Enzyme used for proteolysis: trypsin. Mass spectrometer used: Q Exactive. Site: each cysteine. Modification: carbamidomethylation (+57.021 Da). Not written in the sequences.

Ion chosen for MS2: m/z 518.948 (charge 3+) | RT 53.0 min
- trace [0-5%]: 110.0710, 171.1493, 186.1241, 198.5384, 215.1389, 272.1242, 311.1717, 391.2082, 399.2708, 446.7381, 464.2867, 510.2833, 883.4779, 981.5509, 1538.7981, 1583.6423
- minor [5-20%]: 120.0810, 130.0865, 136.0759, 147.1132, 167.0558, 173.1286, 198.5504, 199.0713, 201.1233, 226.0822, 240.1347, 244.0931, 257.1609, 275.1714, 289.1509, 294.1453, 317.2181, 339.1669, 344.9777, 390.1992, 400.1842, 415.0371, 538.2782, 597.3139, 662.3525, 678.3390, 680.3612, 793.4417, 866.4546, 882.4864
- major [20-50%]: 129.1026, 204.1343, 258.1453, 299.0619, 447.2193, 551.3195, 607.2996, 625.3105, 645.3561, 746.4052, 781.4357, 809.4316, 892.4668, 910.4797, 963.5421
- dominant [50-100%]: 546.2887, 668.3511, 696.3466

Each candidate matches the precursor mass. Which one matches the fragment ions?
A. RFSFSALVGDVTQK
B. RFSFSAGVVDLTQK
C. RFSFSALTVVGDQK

Pick C, RFSFSALTVVGDQK.

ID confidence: 99%
Ions assigned:
mz,ion
120.0810,imm(F)
129.1026,y1-H2O
130.0865,y1-NH3
147.1132,y1
173.1286,int(TV-CO)
201.1233,int(TV)
215.1389,int(LT)
244.0931,int(DQ)
257.1609,y2-H2O
258.1453,y2-NH3
272.1242,int(VGD)
275.1714,y2
390.1992,y3
391.2082,b3
400.1842,int(VGDQ)
446.7381,b8-H2O++
447.2193,y4
510.2833,a4
538.2782,b4
546.2887,y5
597.3139,a5
607.2996,b5-H2O
625.3105,b5
645.3561,y6
668.3511,a6
678.3390,b6-H2O
696.3466,b6
746.4052,y7
781.4357,a7
809.4316,b7
882.4864,a8
892.4668,b8-H2O
910.4797,b8